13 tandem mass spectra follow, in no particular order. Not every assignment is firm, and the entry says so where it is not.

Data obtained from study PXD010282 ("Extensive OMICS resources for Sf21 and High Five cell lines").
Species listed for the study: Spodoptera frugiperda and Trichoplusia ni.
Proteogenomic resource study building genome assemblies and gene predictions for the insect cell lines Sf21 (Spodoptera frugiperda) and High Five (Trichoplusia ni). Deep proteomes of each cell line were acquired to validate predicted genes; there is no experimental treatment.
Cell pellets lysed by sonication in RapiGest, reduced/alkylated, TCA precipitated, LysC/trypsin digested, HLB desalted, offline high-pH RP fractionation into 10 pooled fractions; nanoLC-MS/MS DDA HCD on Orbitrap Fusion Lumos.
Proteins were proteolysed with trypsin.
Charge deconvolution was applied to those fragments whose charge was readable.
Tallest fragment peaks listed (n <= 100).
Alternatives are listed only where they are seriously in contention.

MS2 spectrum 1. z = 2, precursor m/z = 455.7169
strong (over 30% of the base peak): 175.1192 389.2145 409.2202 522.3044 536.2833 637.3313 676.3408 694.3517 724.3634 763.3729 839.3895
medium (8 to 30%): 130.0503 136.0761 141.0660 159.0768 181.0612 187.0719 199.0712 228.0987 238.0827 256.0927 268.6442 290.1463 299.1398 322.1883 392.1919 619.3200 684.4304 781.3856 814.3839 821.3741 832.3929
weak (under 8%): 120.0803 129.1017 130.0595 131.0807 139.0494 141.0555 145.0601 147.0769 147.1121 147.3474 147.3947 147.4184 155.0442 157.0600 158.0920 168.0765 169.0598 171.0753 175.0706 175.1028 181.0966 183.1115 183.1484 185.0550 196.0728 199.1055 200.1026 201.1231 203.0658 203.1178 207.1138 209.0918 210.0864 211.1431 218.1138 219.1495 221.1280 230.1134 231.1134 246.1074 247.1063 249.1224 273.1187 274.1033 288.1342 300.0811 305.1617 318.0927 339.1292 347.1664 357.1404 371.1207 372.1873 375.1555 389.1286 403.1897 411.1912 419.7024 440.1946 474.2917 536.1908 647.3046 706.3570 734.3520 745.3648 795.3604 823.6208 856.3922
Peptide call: ADSDISFR
Estimated probability: 0.99
Other candidates: none in contention
Chemical formula: C38H59N11O15
Intensity explained: 45%
Explained peaks: 120.0803 (imm. F) | 158.0920 (y(1)-NH3) | 159.0768 (a(2)) | 169.0598 (b(2)-H2O) | 175.0706 (internal DS-CO) | 175.1192 (y(1)) | 183.1115 (internal IS-H2O) | 185.0550 (internal DS-H2O) | 187.0719 (b(2)) | 201.1231 (internal IS) | 203.0658 (internal DS) | 246.1074 (a(3)) | 256.0927 (b(3)-H2O) | 274.1033 (b(3)) | 300.0811 (internal DSD-H2O) | 305.1617 (y(2)-NH3) | 318.0927 (internal DSD) | 322.1883 (y(2)) | 371.1207 (b(4)-H2O) | 389.1286 (b(4)) | 392.1919 (y(3)-NH3) | 409.2202 (y(3)) | 411.1912 (y(7)-H2O^2) | 522.3044 (y(4)) | 619.3200 (y(5)-H2O) | 637.3313 (y(5)) | 706.3570 (y(6)-H2O) | 724.3634 (y(6)) | 821.3741 (y(7)-H2O) | 839.3895 (y(7))

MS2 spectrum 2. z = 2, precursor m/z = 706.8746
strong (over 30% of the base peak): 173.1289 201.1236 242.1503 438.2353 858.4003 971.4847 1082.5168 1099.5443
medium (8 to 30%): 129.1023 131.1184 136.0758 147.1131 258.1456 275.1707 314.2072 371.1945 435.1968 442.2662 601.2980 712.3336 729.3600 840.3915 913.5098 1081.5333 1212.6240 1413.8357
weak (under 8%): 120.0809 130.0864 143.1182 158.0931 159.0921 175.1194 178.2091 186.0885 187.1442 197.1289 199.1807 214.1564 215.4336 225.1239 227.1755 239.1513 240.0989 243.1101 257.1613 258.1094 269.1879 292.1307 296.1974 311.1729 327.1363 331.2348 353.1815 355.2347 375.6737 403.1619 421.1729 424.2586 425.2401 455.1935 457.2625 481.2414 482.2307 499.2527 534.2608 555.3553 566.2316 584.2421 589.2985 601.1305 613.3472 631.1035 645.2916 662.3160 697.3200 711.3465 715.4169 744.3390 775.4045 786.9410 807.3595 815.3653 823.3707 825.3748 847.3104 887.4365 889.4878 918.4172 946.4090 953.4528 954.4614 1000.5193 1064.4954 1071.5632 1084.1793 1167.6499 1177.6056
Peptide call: SLLQIEQYYQK
Estimated probability: 0.99
Other candidates: none in contention
Chemical formula: C65H101N15O20
Intensity explained: 82%
Explained peaks: 129.1023 (y(1)-H2O) | 130.0864 (y(1)-NH3) | 136.0758 (imm. Y) | 147.1131 (y(1)) | 173.1289 (a(2)) | 199.1807 (internal LL-CO) | 201.1236 (b(2)) | 214.1564 (internal LQ-CO) | 227.1755 (internal LL) | 240.0989 (internal EQ-H2O) | 242.1503 (internal LQ) | 257.1613 (y(2)-H2O) | 258.1094 (internal EQ) | 258.1456 (y(2)-NH3) | 275.1707 (y(2)) | 292.1307 (internal QY) | 296.1974 (b(3)-H2O) | 314.2072 (b(3)) | 327.1363 (internal YY) | 353.1815 (internal QIE-H2O) | 355.2347 (internal LLQ) | 371.1945 (internal QIE) | 403.1619 (internal EQY-H2O) | 421.1729 (internal EQY) | 424.2586 (b(4)-H2O) | 425.2401 (b(4)-NH3) | 438.2353 (y(3)) | 442.2662 (b(4)) | 455.1935 (internal QYY) | 499.2527 (internal QIEQ) | 555.3553 (b(5)) | 601.2980 (y(4)) | 712.3336 (y(5)-NH3) | 729.3600 (y(5)) | 840.3915 (y(6)-H2O) | 858.4003 (y(6)) | 954.4614 (y(7)-NH3) | 971.4847 (y(7)) | 1081.5333 (y(8)-H2O) | 1082.5168 (y(8)-NH3) | 1099.5443 (y(8)) | 1212.6240 (y(9))

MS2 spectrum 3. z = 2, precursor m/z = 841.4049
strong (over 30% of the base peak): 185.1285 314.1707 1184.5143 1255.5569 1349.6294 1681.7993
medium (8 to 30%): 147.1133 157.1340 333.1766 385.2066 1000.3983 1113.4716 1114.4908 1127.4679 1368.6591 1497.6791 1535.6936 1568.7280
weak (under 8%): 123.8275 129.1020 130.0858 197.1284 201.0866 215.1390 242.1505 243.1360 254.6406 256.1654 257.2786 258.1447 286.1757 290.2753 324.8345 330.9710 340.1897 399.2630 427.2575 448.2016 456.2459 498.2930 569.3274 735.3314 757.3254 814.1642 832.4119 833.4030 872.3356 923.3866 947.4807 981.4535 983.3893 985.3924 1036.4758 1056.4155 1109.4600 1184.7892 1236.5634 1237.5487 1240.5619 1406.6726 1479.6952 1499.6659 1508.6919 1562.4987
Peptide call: IAEIAALQDTWDGEK with a sodium ion in place of a proton (+21.982 Da) (unlocalised)
Estimated probability: 0.90
Other candidates: none in contention
Explained peaks: 129.1020 (y(1)-H2O) | 130.0858 (y(1)-NH3) | 147.1133 (y(1)) | 157.1340 (a(2)) | 185.1285 (b(2)) | 201.0866 (internal AE) | 215.1390 (internal EI-CO) | 242.1505 (internal LQ) | 243.1360 (internal EI) | 256.1654 (internal IAA) | 258.1447 (y(2)-H2O) | 286.1757 (a(3)) | 314.1707 (b(3)) | 333.1766 (y(3)) | 385.2066 (internal AEIA) | 399.2630 (a(4)) | 427.2575 (b(4)) | 448.2016 (y(4)) | 498.2930 (b(5)) | 569.3274 (b(6)) | 735.3314 (y(6)) | 832.4119 (p-H2O^2) | 872.3356 (y(7)) | 947.4807 (b(9)) | 983.3893 (y(8)-NH3) | 1000.3983 (y(8)) | 1113.4716 (y(9)) | 1184.5143 (y(10)) | 1237.5487 (y(11)-H2O) | 1255.5569 (y(11)) | 1349.6294 (b(12)) | 1368.6591 (y(12)) | 1406.6726 (b(13)) | 1479.6952 (y(13)-H2O) | 1497.6791 (y(13)) | 1535.6936 (b(14)) | 1568.7280 (y(14)) | 1681.7993 (p)

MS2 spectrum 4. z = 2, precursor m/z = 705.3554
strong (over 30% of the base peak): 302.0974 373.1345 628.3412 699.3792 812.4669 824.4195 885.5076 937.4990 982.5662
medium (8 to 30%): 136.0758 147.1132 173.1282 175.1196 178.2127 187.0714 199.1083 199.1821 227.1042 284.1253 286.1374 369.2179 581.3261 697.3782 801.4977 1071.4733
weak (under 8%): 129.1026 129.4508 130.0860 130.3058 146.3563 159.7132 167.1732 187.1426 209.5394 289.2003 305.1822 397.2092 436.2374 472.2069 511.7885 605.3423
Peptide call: ADDAVLGMISTTSK picked at isotope +1
Estimated probability: 0.99
Other candidates: none in contention
Chemical formula: C58H101N15O23S
Intensity explained: 45%
Explained peaks: 129.1026 (y(1)-H2O) | 130.0860 (y(1)-NH3) | 147.1132 (y(1)) | 187.0714 (b(2)) | 286.1374 (internal DAV) | 302.0974 (b(3)) | 373.1345 (b(4)) | 436.2374 (y(4)) | 472.2069 (b(5)) | 824.4195 (y(8)) | 937.4990 (y(9))

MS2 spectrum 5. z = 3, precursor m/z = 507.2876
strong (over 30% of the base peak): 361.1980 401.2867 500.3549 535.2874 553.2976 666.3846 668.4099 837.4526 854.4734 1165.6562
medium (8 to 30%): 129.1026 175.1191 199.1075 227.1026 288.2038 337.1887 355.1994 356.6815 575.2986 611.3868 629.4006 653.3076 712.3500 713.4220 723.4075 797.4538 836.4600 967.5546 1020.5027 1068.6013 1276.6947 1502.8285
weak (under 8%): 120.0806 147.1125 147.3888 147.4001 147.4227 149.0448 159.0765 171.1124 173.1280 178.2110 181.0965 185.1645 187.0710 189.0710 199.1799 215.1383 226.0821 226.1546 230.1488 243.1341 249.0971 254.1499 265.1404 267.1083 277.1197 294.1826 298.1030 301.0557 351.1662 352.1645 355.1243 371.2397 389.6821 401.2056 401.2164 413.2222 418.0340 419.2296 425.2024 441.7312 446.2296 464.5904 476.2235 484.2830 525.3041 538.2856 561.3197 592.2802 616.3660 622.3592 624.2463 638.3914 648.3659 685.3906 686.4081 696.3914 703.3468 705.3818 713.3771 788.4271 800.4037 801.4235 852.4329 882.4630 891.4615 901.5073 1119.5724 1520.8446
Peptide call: KPEPTIGEGE[-18.0106]VLIR
Estimated probability: 0.25
Other candidates: KPEPTIGE[-18.0106]GEVLIR [0.05]
Explained peaks, assuming the first: 159.0765 (internal GE-CO) | 171.1124 (internal IG) | 175.1191 (y(1)) | 181.0965 (internal PT-H2O) | 187.0710 (internal GE) | 199.1075 (internal PT) | 215.1383 (internal TI) | 226.1546 (b(2)) | 227.1026 (internal PE) | 288.2038 (y(2)) | 298.1030 (internal EGE[-18.0106]) | 337.1887 (b(3)-H2O) | 355.1243 (internal GEGE[-18.0106]) | 355.1994 (b(3)) | 401.2056 (internal TIGE) | 401.2867 (y(3)) | 419.2296 (y(8)-NH3^2) | 425.2024 (internal PEPT) | 446.2296 (b(9)-H2O^2) | 464.5904 (y(13)^3) | 484.2830 (y(9)^2) | 500.3549 (y(4)) | 525.3041 (a(5)) | 535.2874 (b(5)-H2O) | 538.2856 (internal PEPTI) | 553.2976 (b(5)) | 611.3868 (y(5)) | 638.3914 (a(6)) | 648.3659 (b(6)-H2O) | 666.3846 (b(6)) | 668.4099 (y(6)) | 723.4075 (b(7)) | 797.4538 (y(7)) | 836.4600 (y(8)-H2O) | 837.4526 (y(8)-NH3) | 854.4734 (y(8)) | 891.4615 (b(9)-H2O) | 967.5546 (y(9)) | 1020.5027 (b(10)) | 1068.6013 (y(10)) | 1119.5724 (b(11)) | 1165.6562 (y(11)) | 1276.6947 (y(12)-H2O)

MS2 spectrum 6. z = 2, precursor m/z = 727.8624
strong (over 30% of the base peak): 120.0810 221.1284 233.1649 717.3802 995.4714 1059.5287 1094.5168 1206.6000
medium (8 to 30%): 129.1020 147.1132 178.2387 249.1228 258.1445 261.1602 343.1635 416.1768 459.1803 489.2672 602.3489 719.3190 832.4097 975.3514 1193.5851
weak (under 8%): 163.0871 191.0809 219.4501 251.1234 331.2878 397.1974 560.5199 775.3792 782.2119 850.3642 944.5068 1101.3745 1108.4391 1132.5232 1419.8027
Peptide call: TFFDNIDLNVEK
Estimated probability: 0.99
Other candidates: none in contention
Chemical formula: C66H99N15O22
Intensity explained: 56%
Explained peaks: 120.0810 (imm. F) | 129.1020 (y(1)-H2O) | 147.1132 (y(1)) | 221.1284 (a(2)) | 249.1228 (b(2)) | 258.1445 (y(2)-H2O) | 343.1635 (internal DNI) | 489.2672 (y(4)) | 602.3489 (y(5)) | 717.3802 (y(6)) | 944.5068 (y(8)) | 1059.5287 (y(9)) | 1206.6000 (y(10))

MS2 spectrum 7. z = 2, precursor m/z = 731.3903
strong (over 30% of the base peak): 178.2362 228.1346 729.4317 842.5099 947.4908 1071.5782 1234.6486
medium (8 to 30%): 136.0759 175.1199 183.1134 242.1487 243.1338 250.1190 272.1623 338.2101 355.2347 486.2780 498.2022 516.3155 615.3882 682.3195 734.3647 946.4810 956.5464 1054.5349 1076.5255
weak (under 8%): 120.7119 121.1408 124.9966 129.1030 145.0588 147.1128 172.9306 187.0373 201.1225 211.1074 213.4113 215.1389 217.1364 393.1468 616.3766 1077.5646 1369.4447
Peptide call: LNYN[+0.9840]NLNVEVLR
Estimated probability: 0.95
Other candidates: none in contention
Chemical formula: C64H104N18O21
Intensity explained: 55%
Explained peaks: 136.0759 (imm. Y) | 175.1199 (y(1)) | 211.1074 (b(2)-NH3) | 228.1346 (b(2)) | 516.3155 (y(4)) | 615.3882 (y(5)) | 729.4317 (y(6)) | 842.5099 (y(7)) | 946.4810 (b(8)) | 956.5464 (y(8)) | 1054.5349 (y(9)-NH3) | 1071.5782 (y(9)) | 1234.6486 (y(10))

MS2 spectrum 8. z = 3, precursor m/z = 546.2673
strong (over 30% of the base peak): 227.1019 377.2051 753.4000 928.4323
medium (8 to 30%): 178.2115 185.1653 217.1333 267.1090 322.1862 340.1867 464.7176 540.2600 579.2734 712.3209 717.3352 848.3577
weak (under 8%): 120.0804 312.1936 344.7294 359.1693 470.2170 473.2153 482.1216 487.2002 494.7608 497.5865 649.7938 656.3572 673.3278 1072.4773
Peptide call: LVHETQPNHEEFR picked at isotope +1
Estimated probability: 0.85
Other candidates: none in contention
Chemical formula: C71H106N22O23
Intensity explained: 31%
Explained peaks: 120.0804 (imm. F) | 185.1653 (a(2)) | 322.1862 (y(2)) | 359.1693 (y(5)^2) | 464.7176 (y(7)^2) | 540.2600 (p-NH3^3) | 579.2734 (y(9)^2) | 712.3209 (y(11)^2) | 717.3352 (y(5)) | 928.4323 (y(7))

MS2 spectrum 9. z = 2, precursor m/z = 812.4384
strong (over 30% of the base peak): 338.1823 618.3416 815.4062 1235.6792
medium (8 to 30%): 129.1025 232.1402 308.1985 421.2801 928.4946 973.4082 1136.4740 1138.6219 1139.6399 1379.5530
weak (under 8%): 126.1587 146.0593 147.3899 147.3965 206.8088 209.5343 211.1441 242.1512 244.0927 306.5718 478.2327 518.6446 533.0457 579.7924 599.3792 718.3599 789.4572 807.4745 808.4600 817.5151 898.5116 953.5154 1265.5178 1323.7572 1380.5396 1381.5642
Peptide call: EEKPPLLPPAPDYR picked at isotope +2
Estimated probability: 0.85
Other candidates: none in contention
Chemical formula: C75H116N18O22
Intensity explained: 62%
Explained peaks: 211.1441 (internal PL) | 308.1985 (internal PPL) | 338.1823 (y(2)) | 421.2801 (internal PPLL) | 478.2327 (internal PPAPD) | 618.3416 (y(11)^2) | 718.3599 (y(6)) | 789.4572 (b(7)-H2O) | 807.4745 (b(7)) | 815.4062 (y(7)) | 928.4946 (y(8)) | 1138.6219 (y(10)) | 1235.6792 (y(11))

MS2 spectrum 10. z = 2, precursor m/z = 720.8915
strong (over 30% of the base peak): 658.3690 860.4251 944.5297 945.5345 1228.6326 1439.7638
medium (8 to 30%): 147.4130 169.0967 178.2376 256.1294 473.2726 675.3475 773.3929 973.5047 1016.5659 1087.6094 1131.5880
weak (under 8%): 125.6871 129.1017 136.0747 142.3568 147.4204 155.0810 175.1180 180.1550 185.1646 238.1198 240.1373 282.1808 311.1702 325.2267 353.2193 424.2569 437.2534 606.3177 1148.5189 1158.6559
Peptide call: VLPGTISN[+0.9840]GQANIR
Estimated probability: 0.99
Other candidates: none in contention
Chemical formula: C61H105N19O21
Intensity explained: 45%
Explained peaks: 155.0810 (internal PG) | 175.1180 (y(1)) | 185.1646 (a(2)) | 238.1198 (internal PGT-H2O) | 256.1294 (internal PGT) | 658.3690 (y(6)) | 773.3929 (y(7)) | 860.4251 (y(8)) | 973.5047 (y(9)) | 1131.5880 (y(11)) | 1228.6326 (y(12))

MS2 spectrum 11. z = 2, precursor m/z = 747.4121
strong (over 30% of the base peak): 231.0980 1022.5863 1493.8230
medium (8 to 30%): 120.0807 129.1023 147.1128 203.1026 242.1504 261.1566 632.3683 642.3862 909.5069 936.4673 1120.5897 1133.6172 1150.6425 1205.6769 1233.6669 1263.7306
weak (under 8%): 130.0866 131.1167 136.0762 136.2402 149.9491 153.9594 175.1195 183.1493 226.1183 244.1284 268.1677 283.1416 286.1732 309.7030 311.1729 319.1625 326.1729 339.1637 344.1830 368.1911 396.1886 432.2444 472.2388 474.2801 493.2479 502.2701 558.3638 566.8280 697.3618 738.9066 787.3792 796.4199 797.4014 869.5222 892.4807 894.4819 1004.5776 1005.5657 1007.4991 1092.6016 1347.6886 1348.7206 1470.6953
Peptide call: TEIQILTDALLNK, carrying a sodium ion in place of a proton (+21.982 Da) at an undetermined site
Estimated probability: 0.90
Other candidates: none in contention
Explained peaks: 129.1023 (y(1)-H2O) | 130.0866 (y(1)-NH3) | 147.1128 (y(1)) | 203.1026 (a(2)) | 231.0980 (b(2)) | 242.1504 (internal IQ) | 244.1284 (y(2)-NH3) | 261.1566 (y(2)) | 326.1729 (b(3)-H2O) | 344.1830 (b(3)) | 472.2388 (b(4)) | 558.3638 (y(5)) | 566.8280 (y(10)-H2O^2) | 632.3683 (y(11)^2) | 738.9066 (p-NH3^2) | 796.4199 (y(7)) | 892.4807 (y(8)-NH3) | 909.5069 (y(8)) | 936.4673 (b(8)) | 1004.5776 (y(9)-H2O) | 1005.5657 (y(9)-NH3) | 1007.4991 (b(9)) | 1022.5863 (y(9)) | 1120.5897 (b(10)) | 1133.6172 (y(10)-NH3) | 1150.6425 (y(10)) | 1205.6769 (a(11)) | 1233.6669 (b(11)) | 1263.7306 (y(11)) | 1493.8230 (p)

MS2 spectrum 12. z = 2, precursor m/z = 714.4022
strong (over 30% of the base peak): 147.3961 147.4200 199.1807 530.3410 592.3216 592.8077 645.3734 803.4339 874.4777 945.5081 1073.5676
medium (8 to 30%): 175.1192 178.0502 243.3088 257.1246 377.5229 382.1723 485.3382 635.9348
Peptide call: LIQQAAGTN[+0.9840]NLKR
Estimated probability: 0.95
Other candidates: none in contention
Chemical formula: C60H106N20O20
Intensity explained: 72%
Explained peaks: 175.1192 (y(1)) | 199.1807 (a(2)) | 257.1246 (internal QQ) | 530.3410 (y(4)) | 592.3216 (y(11)-H2O^2) | 592.8077 (y(11)-NH3^2) | 645.3734 (y(5)) | 803.4339 (y(7)) | 874.4777 (y(8)) | 945.5081 (y(9)) | 1073.5676 (y(10))

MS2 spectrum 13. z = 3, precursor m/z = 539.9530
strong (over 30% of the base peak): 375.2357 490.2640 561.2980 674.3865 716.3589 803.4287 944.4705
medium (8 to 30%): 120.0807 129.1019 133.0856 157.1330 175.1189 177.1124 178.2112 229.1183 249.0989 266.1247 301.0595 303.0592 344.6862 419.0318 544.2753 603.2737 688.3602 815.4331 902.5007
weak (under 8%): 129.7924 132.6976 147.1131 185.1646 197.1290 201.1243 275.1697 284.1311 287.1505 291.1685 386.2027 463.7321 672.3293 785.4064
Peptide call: TN[+0.9840]RETIVEIADSIR
Estimated probability: 0.90
Other candidates: none in contention
Chemical formula: C67H116N20O26
Intensity explained: 71%
Explained peaks: 175.1189 (y(1)) | 201.1243 (internal SI) | 229.1183 (internal VE) | 375.2357 (y(3)) | 463.7321 (b(8)-H2O^2) | 490.2640 (y(4)) | 544.2753 (y(5)-NH3) | 561.2980 (y(5)) | 603.2737 (b(5)) | 674.3865 (y(6)) | 688.3602 (a(6)) | 716.3589 (b(6)) | 785.4064 (y(7)-H2O) | 803.4287 (y(7)) | 815.4331 (b(7)) | 902.5007 (y(8)) | 944.4705 (b(8))